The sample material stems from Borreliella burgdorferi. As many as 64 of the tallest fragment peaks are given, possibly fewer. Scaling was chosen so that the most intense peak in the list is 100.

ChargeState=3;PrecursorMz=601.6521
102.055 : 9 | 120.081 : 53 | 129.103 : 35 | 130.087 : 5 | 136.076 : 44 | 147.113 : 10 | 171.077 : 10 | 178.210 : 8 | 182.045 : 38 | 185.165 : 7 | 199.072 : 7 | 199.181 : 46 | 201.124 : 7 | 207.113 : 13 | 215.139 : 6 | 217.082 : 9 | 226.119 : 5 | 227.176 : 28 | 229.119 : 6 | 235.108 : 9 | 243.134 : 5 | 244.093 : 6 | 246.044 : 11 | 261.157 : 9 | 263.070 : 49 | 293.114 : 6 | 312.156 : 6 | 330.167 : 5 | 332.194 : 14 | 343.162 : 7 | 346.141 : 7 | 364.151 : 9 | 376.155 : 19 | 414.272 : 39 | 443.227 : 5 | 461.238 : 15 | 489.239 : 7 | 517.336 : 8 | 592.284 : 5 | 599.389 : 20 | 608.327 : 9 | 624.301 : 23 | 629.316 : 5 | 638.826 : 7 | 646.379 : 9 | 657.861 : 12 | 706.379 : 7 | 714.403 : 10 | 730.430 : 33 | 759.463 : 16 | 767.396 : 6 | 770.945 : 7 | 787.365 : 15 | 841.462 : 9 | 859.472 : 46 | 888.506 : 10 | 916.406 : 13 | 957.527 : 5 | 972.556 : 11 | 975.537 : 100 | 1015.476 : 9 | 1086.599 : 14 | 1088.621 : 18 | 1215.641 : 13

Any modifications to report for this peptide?
Yes (oxidation on M2).

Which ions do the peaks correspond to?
[(147.113, "y1+"), (414.272, "y4+"), (599.389, "y6+"), (730.430, "y7+"), (859.472, "y8+"), (972.556, "y9+"), (1086.599, "y10+"), (1215.641, "y11+"), (608.327, "y11++"), (657.861, "y12++"), (714.403, "y13++"), (770.945, "y14++"), (263.070, "b2+"), (376.155, "b3+"), (489.239, "b4+"), (129.103, "y1-H2O+"), (130.087, "y1-NH3+"), (841.462, "y8-H2O+"), (199.072, "b2-CH4SO+"), (312.156, "b3-CH4SO+"), (767.396, "b7-CH4SO+"), (461.238, "a4+"), (343.162, "int VEN"), (102.055, "E immonium")]

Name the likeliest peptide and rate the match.
DM[Oxidation]LLVENIEMGKPGLK - 0.99

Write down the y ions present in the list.
y1, y4, y6, y7, y8, y9, y10, y11, y12, y13 and y14.

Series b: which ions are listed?
b2, b3 and b4.

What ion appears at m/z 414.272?
That's y4+ at m/z 414.272, in other words the last 4 residues (PGLK), charge 1+.

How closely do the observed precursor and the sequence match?
That is an error of +1.5 ppm, since the calculated m/z is 601.6512.